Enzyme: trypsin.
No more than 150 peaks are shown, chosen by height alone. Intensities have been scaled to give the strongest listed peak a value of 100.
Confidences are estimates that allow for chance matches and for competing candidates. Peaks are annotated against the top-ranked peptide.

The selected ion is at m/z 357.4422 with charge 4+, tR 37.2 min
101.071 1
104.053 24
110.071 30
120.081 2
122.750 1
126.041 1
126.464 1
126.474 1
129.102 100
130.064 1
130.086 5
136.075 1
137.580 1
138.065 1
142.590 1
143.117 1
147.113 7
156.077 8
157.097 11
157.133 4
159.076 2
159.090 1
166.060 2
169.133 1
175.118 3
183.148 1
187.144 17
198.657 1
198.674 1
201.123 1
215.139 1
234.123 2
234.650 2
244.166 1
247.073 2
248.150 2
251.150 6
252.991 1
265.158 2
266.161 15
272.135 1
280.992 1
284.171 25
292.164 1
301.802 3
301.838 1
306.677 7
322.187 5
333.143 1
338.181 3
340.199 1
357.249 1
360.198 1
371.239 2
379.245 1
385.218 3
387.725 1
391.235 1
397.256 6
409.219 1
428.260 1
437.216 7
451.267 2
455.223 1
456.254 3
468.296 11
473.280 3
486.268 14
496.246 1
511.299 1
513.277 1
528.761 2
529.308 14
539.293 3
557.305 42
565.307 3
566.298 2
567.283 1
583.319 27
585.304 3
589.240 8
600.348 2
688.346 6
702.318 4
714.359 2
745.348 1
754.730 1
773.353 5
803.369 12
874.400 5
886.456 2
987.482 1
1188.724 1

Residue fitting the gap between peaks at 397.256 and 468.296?
Measured gap 71.040 versus residue mass 71.037: a match to alanine (A).

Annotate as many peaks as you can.
147.11: y1 +K; 284.17: y2 +H; 142.59: y2^2+; 397.26: y3 +I; 468.30: y4 +A; 234.65: y4^2+; 583.32: y5 +D; 292.16: y5^2+; 714.36: y6 +M; 528.76: y9^2+ +RDA; 585.30: y10^2+ +I; 157.10: b2 +GV; 130.09: y1-NH3; 266.16: y2-H2O; 379.25: y3-H2O; 451.27: y4-NH3; 565.31: y5-H2O; 566.30: y5-NH3; 129.10: a2; 187.14: int. TI-CO; 201.12: int. VT; 215.14: int. TI; 247.07: int. MD; 251.15: int. IH; 272.14: int. RD; 322.19: int. AIH; 371.24: int. TIR; 385.22: int. IRD; 437.22: int. DAIH; 456.25: int. IRDA; 486.27: int. TIRD; 104.05: Imm-M; 110.07: Imm-H

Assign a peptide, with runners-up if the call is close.
GVTIRDAMDAIHK
Probability: 0.99